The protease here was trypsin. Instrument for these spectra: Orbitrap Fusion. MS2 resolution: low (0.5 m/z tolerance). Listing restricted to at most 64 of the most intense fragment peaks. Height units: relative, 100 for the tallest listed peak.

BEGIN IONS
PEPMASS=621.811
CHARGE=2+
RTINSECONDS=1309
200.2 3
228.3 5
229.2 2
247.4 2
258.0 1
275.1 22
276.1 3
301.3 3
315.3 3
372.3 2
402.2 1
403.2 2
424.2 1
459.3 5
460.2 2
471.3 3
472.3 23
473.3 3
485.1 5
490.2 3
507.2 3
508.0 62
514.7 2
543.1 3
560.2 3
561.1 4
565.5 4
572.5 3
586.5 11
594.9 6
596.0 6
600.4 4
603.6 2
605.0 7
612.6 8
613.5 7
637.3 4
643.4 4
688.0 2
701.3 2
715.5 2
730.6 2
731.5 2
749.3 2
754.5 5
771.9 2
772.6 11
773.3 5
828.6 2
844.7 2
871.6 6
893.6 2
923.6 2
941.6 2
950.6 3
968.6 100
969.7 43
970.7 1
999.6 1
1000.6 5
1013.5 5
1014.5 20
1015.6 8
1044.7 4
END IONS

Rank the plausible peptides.
NC(+57.02)PVEAISGAPK
Confidence: 99%
Runners-up: nothing close

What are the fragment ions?
315.3,y3
459.3,y5
572.5,y6
643.4,y7
772.6,y8
968.6,y10
275.1,b2
471.3,b4
600.4,b5
754.5,y8-H2O
950.6,y10-H2O
612.6,p-H2O++
460.2,y5 13C
969.7,y10 13C

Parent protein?
NADH-quinone oxidoreductase subunit NuoF (PTZ04_05915, A0ABT5ULK6), residues 547 to 558 (other genes whose proteins hold it: 2).

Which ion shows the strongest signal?
At m/z 968.6: y10, corresponding to the last 10 residues (PVEAISGAPK), charge 1+.

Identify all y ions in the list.
y3, y5, y6, y7, y8 and y10.

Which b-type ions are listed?
b2, b4 and b5.